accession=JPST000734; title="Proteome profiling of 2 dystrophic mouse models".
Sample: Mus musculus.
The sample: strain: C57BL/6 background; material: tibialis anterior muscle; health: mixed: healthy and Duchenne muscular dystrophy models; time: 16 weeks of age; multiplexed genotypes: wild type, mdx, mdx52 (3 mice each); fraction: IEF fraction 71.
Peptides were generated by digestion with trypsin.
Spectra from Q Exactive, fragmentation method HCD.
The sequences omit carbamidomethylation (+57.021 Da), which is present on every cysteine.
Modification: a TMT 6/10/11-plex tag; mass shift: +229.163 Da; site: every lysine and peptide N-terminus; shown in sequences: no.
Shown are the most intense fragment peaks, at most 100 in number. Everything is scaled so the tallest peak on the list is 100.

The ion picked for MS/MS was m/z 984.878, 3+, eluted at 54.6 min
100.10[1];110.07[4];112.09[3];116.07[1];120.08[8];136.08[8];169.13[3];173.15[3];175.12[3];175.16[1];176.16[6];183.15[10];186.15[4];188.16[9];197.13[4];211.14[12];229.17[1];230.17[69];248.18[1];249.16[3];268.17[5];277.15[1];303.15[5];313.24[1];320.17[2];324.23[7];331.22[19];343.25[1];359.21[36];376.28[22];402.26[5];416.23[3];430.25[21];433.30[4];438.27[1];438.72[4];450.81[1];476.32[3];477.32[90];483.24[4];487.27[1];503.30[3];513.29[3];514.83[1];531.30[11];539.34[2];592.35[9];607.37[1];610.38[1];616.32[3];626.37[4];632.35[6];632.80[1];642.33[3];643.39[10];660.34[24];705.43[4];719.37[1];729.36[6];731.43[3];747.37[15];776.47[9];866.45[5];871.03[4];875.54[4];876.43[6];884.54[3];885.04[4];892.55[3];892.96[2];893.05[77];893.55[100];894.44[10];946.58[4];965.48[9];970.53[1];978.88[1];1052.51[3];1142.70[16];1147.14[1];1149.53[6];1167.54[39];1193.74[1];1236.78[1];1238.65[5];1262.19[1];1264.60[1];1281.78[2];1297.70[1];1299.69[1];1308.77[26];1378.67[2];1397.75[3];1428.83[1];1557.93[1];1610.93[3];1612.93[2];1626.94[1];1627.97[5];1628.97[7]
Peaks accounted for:
mz,ion
376.28,y1 +K
477.32,y2 +T
592.35,y3 +D
705.43,y4 +L
776.47,y5 +A
875.54,y6 +V
438.27,y6²⁺
946.58,y7 +A
1142.70,y9 +PV
731.43,y11²⁺ +YR
893.05,y14²⁺ +PIL
359.21,b1 +E
430.25,b2 +A
531.30,b3 +T
660.34,b4 +E
747.37,b5 +S
894.44,b6 +F
965.48,b7 +A
1052.51,b8 +S
1167.54,b9 +D
1264.60,b10 +P
1281.78,y10-NH3
1557.93,y12-NH3
884.54,y14-NH3²⁺
513.29,b3-H2O
642.33,b4-H2O
729.36,b5-H2O
876.43,b6-H2O
1149.53,b9-H2O
331.22,a1
402.26,a2
503.30,a3
632.35,a4
719.37,a5
866.45,a6
978.88,prec-NH3³⁺
169.13,internal-PV-CO
183.15,internal-PI-CO
197.13,internal-PV
211.14,internal-PI
249.16,internal-LY-CO
268.17,internal-PVA
277.15,internal-LY
320.17,internal-YR
324.23,internal-PIL
643.39,internal-PILYR
112.09,imm R-NH3
120.08,imm F
136.08,imm Y
230.17,tag ion
885.04,y14-NH3²⁺ M+1
893.55,y14²⁺ M+1
Best hit: EATESFASDPILYRPVAVALDTK picked at isotope +1
Estimated confidence: probable
Formula: C128[13C]8H217N29[15N]2O41
From protein: Pyruvate kinase PKM (Pkm, P52480)
Organism: Mus musculus
Neutral mass: 2951.612 Da (M+1 peak)
Residues whose order the peaks leave open: Y13-R14, P15-V16